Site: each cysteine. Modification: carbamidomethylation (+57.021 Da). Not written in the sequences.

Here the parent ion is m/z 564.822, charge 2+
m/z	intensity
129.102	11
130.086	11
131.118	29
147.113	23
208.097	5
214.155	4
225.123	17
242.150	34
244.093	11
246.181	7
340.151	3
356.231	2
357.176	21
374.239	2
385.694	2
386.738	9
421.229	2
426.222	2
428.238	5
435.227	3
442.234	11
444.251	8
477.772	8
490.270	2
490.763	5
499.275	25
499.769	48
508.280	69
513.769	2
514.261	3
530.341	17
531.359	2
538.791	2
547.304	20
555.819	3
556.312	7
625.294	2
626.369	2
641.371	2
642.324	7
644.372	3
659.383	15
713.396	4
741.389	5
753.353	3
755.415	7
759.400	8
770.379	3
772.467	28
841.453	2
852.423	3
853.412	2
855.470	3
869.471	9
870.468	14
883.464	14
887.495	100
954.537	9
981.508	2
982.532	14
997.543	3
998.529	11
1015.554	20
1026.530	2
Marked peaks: 147.113 -> y1 +K; 246.181 -> y2 +V; 374.239 -> y3 +Q; 530.341 -> y4 +R; 659.383 -> y5 +E; 772.467 -> y6 +L; 386.738 -> y6 2+; 887.495 -> y7 +D; 444.251 -> y7 2+; 1015.554 -> y8 +Q; 508.280 -> y8 2+; 242.150 -> b2 +IQ; 357.176 -> b3 +D; 883.464 -> b7; 442.234 -> b7 2+; 982.532 -> b8 +V; 129.102 -> y1-H2O; 130.086 -> y1-NH3; 356.231 -> y3-H2O; 641.371 -> y5-H2O; 870.468 -> y7-NH3; 997.543 -> y8-H2O; 998.529 -> y8-NH3; 499.275 -> y8-H2O 2+; 499.769 -> y8-NH3 2+; 225.123 -> b2-NH3; 340.151 -> b3-NH3; 214.155 -> a2; 855.470 -> a7; 954.537 -> a8; 555.819 -> prec-H2O 2+; 556.312 -> prec-NH3 2+; 244.093 -> int. QD; 514.261 -> int. DLER
Rank 1: IQDLERQVK
Match confidence: 99%
PTMs: none; Molecular formula: C48H85N15O16; Explained intensity: 79%; Bond coverage: 8 of 8; Observed mass: 1127.629 Da; Stretches of unproven order: none

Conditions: Recorded for this sample: run type: standard. Fragmentation: HCD. No biological sample was used; the peptides were synthesised.